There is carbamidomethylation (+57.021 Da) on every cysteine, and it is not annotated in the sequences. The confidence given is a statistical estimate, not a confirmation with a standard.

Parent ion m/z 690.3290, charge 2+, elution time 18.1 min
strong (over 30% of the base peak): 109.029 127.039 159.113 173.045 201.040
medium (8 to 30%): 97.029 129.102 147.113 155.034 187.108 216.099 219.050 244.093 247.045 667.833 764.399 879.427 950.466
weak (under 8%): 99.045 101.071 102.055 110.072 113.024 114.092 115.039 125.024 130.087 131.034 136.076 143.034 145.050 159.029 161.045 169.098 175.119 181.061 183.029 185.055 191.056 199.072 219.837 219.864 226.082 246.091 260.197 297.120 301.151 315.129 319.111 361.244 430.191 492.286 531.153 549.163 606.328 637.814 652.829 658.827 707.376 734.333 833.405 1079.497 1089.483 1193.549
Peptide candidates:
  SVNEADGTNMTIK (confidence 99%)
Chemical formula: C55H94N16O23S | Calculated mass: 1378.6398 Da | Precursor mass error: +2.6 ppm | Bond coverage: 11 of 12 | From protein: VPS13 domain-containing protein, putative (PF3D7_1346400, C0H5H6) | Protein positions: 3646-3658 | Taxon: Plasmodium falciparum
Fragment annotation: 102.055 = E immonium; 129.102 = y1-H2O; 130.087 = y1-NH3; 147.113 = y1; 159.113 = a2; 169.098 = b2-H2O; 187.108 = b2; 244.093 = internal ADG; 260.197 = y2; 297.120 = internal NEA-H2O; 301.151 = b3; 315.129 = internal NEA; 361.244 = y3; 430.191 = b4; 492.286 = y4; 606.328 = y5; 707.376 = y6; 764.399 = y7; 879.427 = y8; 950.466 = y9; 1079.497 = y10; 1193.549 = y11

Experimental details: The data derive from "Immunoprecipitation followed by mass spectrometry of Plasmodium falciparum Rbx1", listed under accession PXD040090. In terms of species, the sample is from Plasmodium falciparum 3D7. The sample: treatment: Myc-Trap immunoprecipitation; extract: anti-Myc immunoprecipitate eluate. Peptides were produced with trypsin as the protease. The mass spectrometer used was Q Exactive HF, with HCD as the fragmentation method.